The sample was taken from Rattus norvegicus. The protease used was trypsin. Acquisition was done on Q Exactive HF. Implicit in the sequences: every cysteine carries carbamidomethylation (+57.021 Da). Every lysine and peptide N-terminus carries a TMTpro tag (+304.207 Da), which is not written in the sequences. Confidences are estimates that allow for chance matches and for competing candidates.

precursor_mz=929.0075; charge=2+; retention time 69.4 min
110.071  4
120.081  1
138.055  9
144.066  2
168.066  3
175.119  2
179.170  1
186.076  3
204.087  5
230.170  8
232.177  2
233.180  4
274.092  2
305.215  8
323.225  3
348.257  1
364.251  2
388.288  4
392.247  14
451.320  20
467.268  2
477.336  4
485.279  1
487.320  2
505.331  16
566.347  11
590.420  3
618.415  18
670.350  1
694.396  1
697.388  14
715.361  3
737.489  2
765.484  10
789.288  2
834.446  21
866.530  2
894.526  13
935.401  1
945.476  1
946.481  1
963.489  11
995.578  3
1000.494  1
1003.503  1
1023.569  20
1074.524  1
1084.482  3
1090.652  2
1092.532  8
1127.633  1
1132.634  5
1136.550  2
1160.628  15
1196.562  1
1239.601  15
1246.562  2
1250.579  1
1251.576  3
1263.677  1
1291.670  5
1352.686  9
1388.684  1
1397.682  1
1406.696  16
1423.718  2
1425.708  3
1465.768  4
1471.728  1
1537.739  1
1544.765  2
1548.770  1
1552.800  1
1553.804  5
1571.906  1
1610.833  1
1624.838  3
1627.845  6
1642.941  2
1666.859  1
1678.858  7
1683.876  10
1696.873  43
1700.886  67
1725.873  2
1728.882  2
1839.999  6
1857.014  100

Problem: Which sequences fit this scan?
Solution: SIIFEEHMDK
Chance of being right: 99%

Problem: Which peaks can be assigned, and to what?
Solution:
* 110.071 = imm. H
* 120.081 = imm. F
* 305.215 = cleaved tag
* 364.251 = a1
* 392.247 = b1
* 451.320 = y1
* 477.336 = a2
* 487.320 = b2-H2O
* 505.331 = b2
* 566.347 = y2
* 590.420 = a3
* 618.415 = b3
* 697.388 = y3
* 737.489 = a4
* 765.484 = b4
* 834.446 = y4
* 866.530 = a5
* 894.526 = b5
* 945.476 = y5-H2O
* 963.489 = y5
* 995.578 = a6
* 1023.569 = b6
* 1074.524 = y6-H2O
* 1092.532 = y6
* 1132.634 = a7
* 1160.628 = b7
* 1239.601 = y7
* 1263.677 = a8
* 1291.670 = b8
* 1352.686 = y8
* 1388.684 = b9-H2O
* 1406.696 = b9
* 1465.768 = y9
* 1857.014 = parent

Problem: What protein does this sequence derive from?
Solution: 3-hydroxyisobutyryl-CoA hydrolase, mitochondrial (Hibch, Q5XIE6), residues 257 to 266.

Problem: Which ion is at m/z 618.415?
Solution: mz=618.415; ion=b3; description=the first 3 residues (SII), charge 1+